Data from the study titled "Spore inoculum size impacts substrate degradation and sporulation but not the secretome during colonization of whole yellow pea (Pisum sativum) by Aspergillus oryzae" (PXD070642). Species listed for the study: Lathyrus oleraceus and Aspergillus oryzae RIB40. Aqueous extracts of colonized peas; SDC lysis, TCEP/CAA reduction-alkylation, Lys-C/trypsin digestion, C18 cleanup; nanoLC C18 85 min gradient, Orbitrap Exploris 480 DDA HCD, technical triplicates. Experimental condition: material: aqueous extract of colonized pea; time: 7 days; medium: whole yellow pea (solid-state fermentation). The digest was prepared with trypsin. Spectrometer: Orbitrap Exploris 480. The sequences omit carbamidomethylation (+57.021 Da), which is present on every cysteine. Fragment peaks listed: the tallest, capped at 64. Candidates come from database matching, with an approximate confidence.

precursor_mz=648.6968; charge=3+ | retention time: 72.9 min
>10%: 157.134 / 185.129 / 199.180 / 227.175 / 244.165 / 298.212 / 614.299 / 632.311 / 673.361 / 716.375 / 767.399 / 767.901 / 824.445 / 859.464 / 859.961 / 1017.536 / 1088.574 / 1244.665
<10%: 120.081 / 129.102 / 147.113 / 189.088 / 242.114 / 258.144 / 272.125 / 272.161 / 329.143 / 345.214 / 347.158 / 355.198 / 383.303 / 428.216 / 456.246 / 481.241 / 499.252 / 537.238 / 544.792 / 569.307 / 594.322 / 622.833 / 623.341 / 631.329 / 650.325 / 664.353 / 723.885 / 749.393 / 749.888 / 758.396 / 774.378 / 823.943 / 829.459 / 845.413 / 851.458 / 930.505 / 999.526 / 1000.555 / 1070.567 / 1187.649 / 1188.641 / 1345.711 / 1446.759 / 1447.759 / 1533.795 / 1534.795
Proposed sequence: LLALSTTGVASTIFSHTPK
Probability: 99%
Not ruled out: n/a
PTMs: none
Theoretical neutral mass: 1943.0728 Da
Intensity explained: 84%
Cleavages seen: 16 of 18
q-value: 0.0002
Source protein: DNA, SC009 (AO090009000493, Q2UU21)
Protein's organism: Aspergillus oryzae
Precursor neutral mass: 1943.069 Da
Annotated peaks: 120.081 immonium F, 129.102 y1-H2O, 147.113 y1, 157.134 int. LA-CO, 185.129 int. LA, 189.088 int. ST, 199.180 a2, 227.175 b2, 244.165 y2, 258.144 int. TGV, 272.161 int. ALS, 298.212 b3, 345.214 y3, 347.158 int. STTG, 544.792 y10++, 569.307 y5, 594.322 y11++, 622.833 y12++, 664.353 y13-H2O++, 673.361 y13++, 716.375 y6, 723.885 y14++, 758.396 y15-H2O++, 767.399 y15++, 767.901 y15++ 13C, 823.943 y16++, 824.445 y16++ 13C, 829.459 y7, 859.464 y17++, 859.961 y17++ 13C, 930.505 y8, 999.526 y9-H2O, 1017.536 y9, 1070.567 y10-H2O, 1088.574 y10, 1187.649 y11, 1188.641 y11 13C, 1244.665 y12, 1345.711 y13, 1446.759 y14, 1447.759 y14 13C, 1533.795 y15, 1534.795 y15 13C